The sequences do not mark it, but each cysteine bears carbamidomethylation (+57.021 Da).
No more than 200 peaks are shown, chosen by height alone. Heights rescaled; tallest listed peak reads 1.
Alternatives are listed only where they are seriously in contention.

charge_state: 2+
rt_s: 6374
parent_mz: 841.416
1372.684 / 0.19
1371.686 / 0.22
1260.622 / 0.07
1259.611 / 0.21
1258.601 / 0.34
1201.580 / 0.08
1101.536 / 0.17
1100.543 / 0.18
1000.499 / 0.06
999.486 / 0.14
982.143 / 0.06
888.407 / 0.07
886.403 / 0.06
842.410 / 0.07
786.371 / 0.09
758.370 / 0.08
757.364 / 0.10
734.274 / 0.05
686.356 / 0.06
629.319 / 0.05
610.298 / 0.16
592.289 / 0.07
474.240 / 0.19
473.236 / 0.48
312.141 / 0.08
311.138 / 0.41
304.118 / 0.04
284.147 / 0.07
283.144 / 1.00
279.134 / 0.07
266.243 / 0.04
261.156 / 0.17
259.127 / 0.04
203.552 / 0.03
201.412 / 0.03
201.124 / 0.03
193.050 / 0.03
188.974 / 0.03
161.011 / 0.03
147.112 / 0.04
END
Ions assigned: 147.112 y1+ +K, 261.156 y2+ +N, 473.236 y4+ +PD, 610.298 y5+ +H, 757.364 y6+ +F, 886.403 y7+ +E, 999.486 y8+ +L, 1100.543 y9+ +T, 1201.580 y10+ +T, 1258.601 y11+ +G, 1371.686 y12+ +L, 686.356 y12++, 311.138 b2+ +FY, 592.289 y5-H2O+, 283.144 a2+, 284.147 a2+ 13C, 312.141 b2+ 13C, 474.240 y4+ 13C, 758.370 y6+ 13C, 1259.611 y11+ 13C, 1260.622 y11+ 13C2, 1372.684 y12+ 13C
Likeliest peptide: FYLGTTLEFHPDNK
Confidence in the match: 0.99
Elemental formula: C79H112N18O23
Matched intensity: 81%
Bonds covered: 11 of 13
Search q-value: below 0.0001
Protein match: D-alanyl-D-alanine carboxypeptidase (B9G79_09330, A0A1Z3N8L2)
Location: 173-186
Precursor neutral mass: 1680.817 Da
Residues the ladder does not order: F1-Y2, P11-D12

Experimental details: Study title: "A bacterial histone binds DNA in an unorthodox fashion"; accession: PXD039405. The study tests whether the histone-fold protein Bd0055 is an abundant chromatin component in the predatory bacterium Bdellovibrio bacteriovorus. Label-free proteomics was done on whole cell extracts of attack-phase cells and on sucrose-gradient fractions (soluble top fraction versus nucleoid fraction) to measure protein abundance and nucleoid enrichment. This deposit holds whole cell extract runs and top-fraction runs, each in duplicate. Sample conditions: organism: Bdellovibrio bacteriovorus; material: cells; extract: whole cell extract; method: Q Exactive, HCD, 120 min gradient. Digestion enzyme: trypsin. The data were collected using HCD fragmentation.